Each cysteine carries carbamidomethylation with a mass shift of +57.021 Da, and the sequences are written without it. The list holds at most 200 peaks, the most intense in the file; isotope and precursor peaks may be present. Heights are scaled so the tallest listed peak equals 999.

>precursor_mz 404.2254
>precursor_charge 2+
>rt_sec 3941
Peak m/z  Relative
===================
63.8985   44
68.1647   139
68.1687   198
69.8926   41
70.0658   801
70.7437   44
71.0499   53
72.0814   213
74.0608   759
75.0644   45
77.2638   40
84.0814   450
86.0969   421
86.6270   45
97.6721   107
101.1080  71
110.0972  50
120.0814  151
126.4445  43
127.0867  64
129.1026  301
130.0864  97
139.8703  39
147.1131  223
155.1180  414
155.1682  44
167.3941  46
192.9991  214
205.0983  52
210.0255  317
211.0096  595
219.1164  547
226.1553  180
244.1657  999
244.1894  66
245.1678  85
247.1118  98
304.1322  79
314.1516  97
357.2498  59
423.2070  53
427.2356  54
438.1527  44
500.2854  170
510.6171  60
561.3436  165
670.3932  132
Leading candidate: M[Oxidation]VGFIPK, probability 99%
PTMs: oxidation on M1; Chemical formula: C38H62N8O9S; Theoretical neutral mass: 806.4360 Da; Error: +0.2 ppm; Intensity explained: 57%; Bonds covered: 5 of 6; Neutral mass: 806.436 Da
What each peak is: 244.17: y2, 70.07: imm P, 219.12: a2, 84.08: imm K-NH3, 86.10: imm L/I, 129.10: y1-H2O, 147.11: y1, 72.08: imm V, 226.16: y2-H2O, 500.29: b5-CH4SO, 561.34: y5, 120.08: imm F, 247.11: b2, 130.09: y1-NH3, 245.17: y2 isotope, 304.13: b3, 101.11: imm K, 357.25: y3, 205.10: internal GF

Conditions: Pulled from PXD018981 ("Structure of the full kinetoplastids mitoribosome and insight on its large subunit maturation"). The study's record names Leishmania tarentolae and Trypanosoma cruzi cruzi. enzyme=trypsin. The spectra were recorded on Q Exactive.